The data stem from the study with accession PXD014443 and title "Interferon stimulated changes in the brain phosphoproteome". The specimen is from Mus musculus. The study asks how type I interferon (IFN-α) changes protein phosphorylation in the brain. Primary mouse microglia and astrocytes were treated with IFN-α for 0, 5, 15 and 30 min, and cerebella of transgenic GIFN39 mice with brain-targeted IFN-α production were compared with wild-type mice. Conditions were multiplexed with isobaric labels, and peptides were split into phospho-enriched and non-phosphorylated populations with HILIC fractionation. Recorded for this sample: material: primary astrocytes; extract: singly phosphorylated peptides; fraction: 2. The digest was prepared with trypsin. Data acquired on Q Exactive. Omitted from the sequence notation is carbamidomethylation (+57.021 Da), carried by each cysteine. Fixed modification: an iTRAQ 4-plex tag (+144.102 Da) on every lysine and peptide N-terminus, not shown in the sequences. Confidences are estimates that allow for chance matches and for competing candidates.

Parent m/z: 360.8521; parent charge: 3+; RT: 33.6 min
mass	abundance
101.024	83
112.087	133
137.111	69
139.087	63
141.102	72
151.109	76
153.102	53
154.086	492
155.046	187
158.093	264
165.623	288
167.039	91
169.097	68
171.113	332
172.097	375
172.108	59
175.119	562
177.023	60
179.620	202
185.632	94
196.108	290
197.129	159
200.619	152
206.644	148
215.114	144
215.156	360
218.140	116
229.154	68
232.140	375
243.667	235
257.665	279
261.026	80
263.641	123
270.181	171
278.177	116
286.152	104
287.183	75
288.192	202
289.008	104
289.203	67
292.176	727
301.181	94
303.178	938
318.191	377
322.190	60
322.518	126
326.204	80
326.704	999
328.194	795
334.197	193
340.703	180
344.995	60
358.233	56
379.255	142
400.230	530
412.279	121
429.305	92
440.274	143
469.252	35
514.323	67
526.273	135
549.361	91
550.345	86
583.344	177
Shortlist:
* RGVGS(+79.97)PAGR, 99%
Modifications: phosphorylation on S5 | Precursor error: -1.3 ppm | Backbone bonds with an ion: 8 of 8 | Neutral mass: 1079.534 Da | Residues the ladder does not order: none
Peak labels: 175.119 is y1+ | 232.140 is y2+ | 303.178 is y3+ | 400.230 is y4+ | 200.619 is y4++ | 151.109 is b1++ | 358.233 is b2+ | 179.620 is b2++ | 229.154 is b3++ | 514.323 is b4+ | 257.665 is b4++ | 158.093 is y1-NH3+ | 215.114 is y2-NH3+ | 286.152 is y3-NH3+ | 469.252 is y5-H3PO4+ | 526.273 is y6-H3PO4+ | 263.641 is y6-H3PO4++ | 440.274 is b3-NH3+ | 583.344 is b5-H3PO4+ | 292.176 is b5-H3PO4++ | 340.703 is b6-H3PO4++ | 429.305 is a3+ | 328.194 is precursor-H3PO4+++ | 141.102 is internal-PA-CO | 169.097 is internal-PA | 112.087 is Imm-R-NH3